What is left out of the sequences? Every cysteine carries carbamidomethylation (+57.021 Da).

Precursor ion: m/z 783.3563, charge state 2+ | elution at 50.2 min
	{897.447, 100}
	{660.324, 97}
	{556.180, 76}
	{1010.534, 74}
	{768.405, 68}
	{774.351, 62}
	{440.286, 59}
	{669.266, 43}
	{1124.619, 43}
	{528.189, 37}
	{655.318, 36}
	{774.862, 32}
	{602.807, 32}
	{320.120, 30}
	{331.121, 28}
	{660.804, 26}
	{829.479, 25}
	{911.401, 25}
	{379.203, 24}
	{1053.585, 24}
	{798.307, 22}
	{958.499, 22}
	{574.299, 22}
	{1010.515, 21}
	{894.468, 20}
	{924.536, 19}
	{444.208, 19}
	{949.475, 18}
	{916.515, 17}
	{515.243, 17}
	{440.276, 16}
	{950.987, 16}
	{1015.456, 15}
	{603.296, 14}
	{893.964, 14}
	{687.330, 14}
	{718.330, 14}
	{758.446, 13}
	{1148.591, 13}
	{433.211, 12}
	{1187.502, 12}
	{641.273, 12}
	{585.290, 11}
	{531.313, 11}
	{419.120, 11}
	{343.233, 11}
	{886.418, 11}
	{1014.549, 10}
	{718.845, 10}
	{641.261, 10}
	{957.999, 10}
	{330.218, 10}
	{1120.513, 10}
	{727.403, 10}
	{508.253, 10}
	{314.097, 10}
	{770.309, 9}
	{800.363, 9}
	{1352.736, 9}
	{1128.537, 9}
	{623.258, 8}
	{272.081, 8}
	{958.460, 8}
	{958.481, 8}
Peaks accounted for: {"y3": 379.203, "y4": 508.253, "y5": 655.318, "y6": 768.405, "y7": 897.447, "y8": 1010.534, "y9²⁺": 574.299, "y10²⁺": 602.807, "y11²⁺": 660.324, "b4": 419.120, "b5": 556.180, "b6": 669.266, "b7": 798.307, "b8": 911.401, "b10": 1187.502, "a5": 528.189, "a6": 641.273, "a7": 770.309, "p-H2O²⁺": 774.351}
Possible peptides:
  MDDGHLEIFEGFR [0.99]
Chemical formula: C69H100N18O22S | Monoisotopic mass: 1564.6980 Da | Mass error: +0.0 ppm | Intensity explained: 51% | Bond coverage: 9 of 12 | Protein: Glutamate dehydrogenase (NEF87_004432, A0ABY6HZ48) | Protein's organism: Candidatus Lokiarchaeum | Observed mass: 1564.698 Da | Residues whose order the peaks leave open: M1-D2, G11-R13

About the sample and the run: Material from Candidatus Lokiarchaeum ossiferum was analysed. Experimental condition: material: formaldehyde-crosslinked cell lysate; treatment: anti-Lokiactin antibody pull-down; extract: immunoprecipitation, on-bead digest. Digest: trypsin. The data come from timsTOF HT.